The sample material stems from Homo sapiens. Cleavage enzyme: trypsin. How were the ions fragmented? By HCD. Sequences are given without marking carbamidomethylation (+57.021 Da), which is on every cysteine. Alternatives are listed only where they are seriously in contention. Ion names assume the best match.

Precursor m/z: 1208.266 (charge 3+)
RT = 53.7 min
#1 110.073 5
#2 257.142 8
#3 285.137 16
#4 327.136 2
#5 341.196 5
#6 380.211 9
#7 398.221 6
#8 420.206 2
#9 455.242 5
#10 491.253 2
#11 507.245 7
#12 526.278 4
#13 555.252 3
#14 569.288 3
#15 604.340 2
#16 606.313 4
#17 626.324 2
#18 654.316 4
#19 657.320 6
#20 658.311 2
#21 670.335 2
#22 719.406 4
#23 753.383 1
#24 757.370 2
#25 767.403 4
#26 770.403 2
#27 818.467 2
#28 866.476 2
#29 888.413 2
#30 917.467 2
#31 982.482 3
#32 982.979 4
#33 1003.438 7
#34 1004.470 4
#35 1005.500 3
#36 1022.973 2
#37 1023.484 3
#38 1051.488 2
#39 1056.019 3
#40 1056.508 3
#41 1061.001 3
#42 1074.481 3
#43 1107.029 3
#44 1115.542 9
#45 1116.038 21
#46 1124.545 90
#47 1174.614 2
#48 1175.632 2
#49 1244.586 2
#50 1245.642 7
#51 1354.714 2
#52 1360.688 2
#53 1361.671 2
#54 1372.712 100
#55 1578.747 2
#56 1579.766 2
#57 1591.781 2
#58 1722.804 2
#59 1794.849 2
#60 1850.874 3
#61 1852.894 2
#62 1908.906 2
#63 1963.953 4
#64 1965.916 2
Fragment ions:
341.20 → y3 +HGK
455.24 → y4 +N
526.28 → y5 +A
657.32 → y6 +M
770.40 → y7 +I
917.47 → y8 +F
1174.61 → y11 +GLS
1245.64 → y12 +A
1360.69 → y13 +D
1578.75 → y15 +SM
1850.87 → y18 +GNT
1963.95 → y19 +I
982.48 → y19++
1056.02 → y20++ +F
1124.55 → y21++ +H
753.38 → y7-NH3
888.41 → y17-H2O++
1115.54 → y21-H2O++
1116.04 → y21-NH3++
257.14 → internal-HF-CO
285.14 → internal-HF
398.22 → internal-HFI
110.07 → immonium H
982.98 → y19++ isotope
Proposed sequence: [Acetyl]-ELIESYSVKKRHFIGNTSMDAGLSFIMANHGK, 0.90
Modified residues: acetylation on the N-terminus
Explained intensity: 50%
Observed mass: 3621.776 Da